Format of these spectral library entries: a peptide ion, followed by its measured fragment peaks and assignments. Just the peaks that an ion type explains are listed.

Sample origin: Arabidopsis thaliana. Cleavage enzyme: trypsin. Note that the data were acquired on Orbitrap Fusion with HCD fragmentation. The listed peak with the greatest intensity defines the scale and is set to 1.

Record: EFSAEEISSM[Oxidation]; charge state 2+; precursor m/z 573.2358
84.045[0.08] = imm(E-18),86.097[0.31] = imm(L/I),102.056[0.10] = a1
104.054[0.09] = imm(M),120.082[0.20] = imm(F),131.081[0.04] = internal SA-28
159.079[0.10] = internal SA,166.055[1.00] = y1,173.130[0.07] = internal IS-28
189.090[0.19] = y2-64,201.088[0.07] = internal AE,201.125[0.07] = internal IS
235.078[0.10] = y2-18,241.083[0.07] = internal EE-18,249.127[0.29] = a2
253.089[0.68] = y2,259.097[0.13] = internal EE,277.122[0.08] = b2
288.124[0.13] = internal SAE,322.111[0.14] = y3-18,330.134[0.14] = internal AEE
340.122[0.35] = y3,346.145[0.23] = b3-18,364.155[0.05] = b3
417.177[0.26] = b4-18,435.190[0.05] = b4,453.209[0.08] = y4
546.227[0.14] = b5-18,564.241[0.06] = b5,675.271[0.06] = b6-18
693.277[0.08] = b6
Confidence: very high